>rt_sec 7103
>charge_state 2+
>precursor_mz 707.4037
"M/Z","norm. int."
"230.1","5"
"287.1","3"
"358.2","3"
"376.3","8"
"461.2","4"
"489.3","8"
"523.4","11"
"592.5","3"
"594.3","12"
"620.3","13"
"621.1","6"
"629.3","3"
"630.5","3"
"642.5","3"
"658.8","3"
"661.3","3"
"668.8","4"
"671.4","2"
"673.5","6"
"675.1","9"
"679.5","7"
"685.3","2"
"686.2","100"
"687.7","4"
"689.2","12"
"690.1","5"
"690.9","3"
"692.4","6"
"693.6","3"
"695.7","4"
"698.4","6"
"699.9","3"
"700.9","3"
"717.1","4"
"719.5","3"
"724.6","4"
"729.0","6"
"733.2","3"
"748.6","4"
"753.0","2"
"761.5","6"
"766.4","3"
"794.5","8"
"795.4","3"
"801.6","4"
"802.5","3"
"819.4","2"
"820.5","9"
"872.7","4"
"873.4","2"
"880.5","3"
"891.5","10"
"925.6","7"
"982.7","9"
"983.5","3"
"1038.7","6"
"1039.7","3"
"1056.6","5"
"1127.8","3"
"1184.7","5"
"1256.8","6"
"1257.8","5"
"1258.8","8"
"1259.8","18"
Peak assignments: 358.2 b2; 376.3 y1; 489.3 b3; 523.4 y2; 594.3 y3; 620.3 b4; 689.2 b5-H2O; 690.1 b5-H2O isotope; 698.4 p-H2O++; 794.5 y5; 795.4 y5 isotope; 820.5 b6; 891.5 b7; 925.6 y6; 1056.6 y7; 1127.8 y8
Best match: [TMT6plex]-GAMMSIAFK[TMT6plex] (confidence 99%)
Mods: a TMT 6/10/11-plex tag on the N-terminus and a TMT 6/10/11-plex tag on K9
Formula: C58[13C]8H110N12[15N]2O15S2
Error: +0.2 ppm
Bonds covered: 7 of 8
Source protein: Replication factor C subunit 1 (RFC1, P35251)
Protein positions: 782-790
Organism: Homo sapiens
Precursor neutral mass: 1412.793 Da

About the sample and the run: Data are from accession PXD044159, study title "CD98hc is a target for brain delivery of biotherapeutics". In terms of species, the sample is from Homo sapiens. Enzyme: trypsin. The instrument in this experiment was Orbitrap Fusion; ions were fragmented by CID. Low-resolution MS/MS; allow 0.5 m/z on fragment masses.